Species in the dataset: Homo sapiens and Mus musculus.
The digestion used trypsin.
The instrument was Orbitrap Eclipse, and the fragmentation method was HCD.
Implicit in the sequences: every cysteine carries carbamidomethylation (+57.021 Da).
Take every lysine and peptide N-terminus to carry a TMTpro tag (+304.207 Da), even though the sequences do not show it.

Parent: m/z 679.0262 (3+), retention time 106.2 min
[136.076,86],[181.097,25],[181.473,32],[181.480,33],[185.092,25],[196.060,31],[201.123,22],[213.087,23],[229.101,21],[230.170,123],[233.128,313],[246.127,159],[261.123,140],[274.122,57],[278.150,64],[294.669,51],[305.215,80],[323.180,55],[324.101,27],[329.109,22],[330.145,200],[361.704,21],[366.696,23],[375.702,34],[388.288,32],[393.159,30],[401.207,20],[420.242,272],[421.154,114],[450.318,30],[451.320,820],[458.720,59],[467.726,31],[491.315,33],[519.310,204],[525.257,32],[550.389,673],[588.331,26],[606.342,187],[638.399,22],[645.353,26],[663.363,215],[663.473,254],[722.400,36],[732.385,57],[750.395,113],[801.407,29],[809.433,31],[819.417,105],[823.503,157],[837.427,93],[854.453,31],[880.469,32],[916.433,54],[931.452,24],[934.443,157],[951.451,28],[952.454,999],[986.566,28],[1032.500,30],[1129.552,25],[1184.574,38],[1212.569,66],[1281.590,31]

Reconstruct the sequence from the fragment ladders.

Precursor m/z = 679.0262, charge = 3+, neutral mass = 2034.057 Da.

y-ion series, C-terminus onward, starting at 19.018 (water plus a proton):
y1 451.320: +432.302 = K(+304.21)
y2 550.389: +99.069 = V
y3 663.473: +113.084 = L/I
y4 823.503: +160.030 = C(+57.02)
y5 986.566: +163.063 = Y
Remaining mass between the last y ion and MH+: 1048.50 = an open gap

Start at 1.007 (a proton) and follow the b series from the N-terminus:
b1 420.242: +419.235 = D with the terminal +304.21
b2 519.310: +99.068 = V
b3 606.342: +87.032 = S
b4 663.363: +57.021 = G
b5 750.395: +87.032 = S
b6 837.427: +87.032 = S
b7 952.454: +115.027 = D
b9 1212.569: +260.115 = a gap, perhaps L/I + M(+15.99), or P + Y

Joining the ladders at b 952.454 and y 986.566: 97.05 = P

Peptide matched to the spectrum: DVSGSSDPYCLVK, computed mass 2034.059 Da. Note that the steps do not separate L from I.

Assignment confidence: 0.99
Explained peaks: 952.454 (b7) | 451.320 (y1) | 550.389 (y2) | 233.128 (int. PY-CO) | 420.242 (b1) | 663.473 (y3) | 663.363 (b4) | 519.310 (b2) | 606.342 (b3) | 246.127 (int. CL-CO) | 823.503 (y4) | 934.443 (b7-H2O) | 261.123 (int. PY) | 421.154 (int. PYC) | 750.395 (b5) | 819.417 (b6-H2O) | 837.427 (b6) | 136.076 (Imm-Y) | 305.215 (tag ion) | 1212.569 (b9) | 732.385 (b5-H2O) | 274.122 (int. CL) | 1184.574 (a9) | 722.400 (a5) | 491.315 (a2) | 809.433 (a6) | 986.566 (y5) | 324.101 (int. YC) | 645.353 (b4-H2O) | 588.331 (b3-H2O) | 185.092 (int. DP-CO) | 213.087 (int. DP)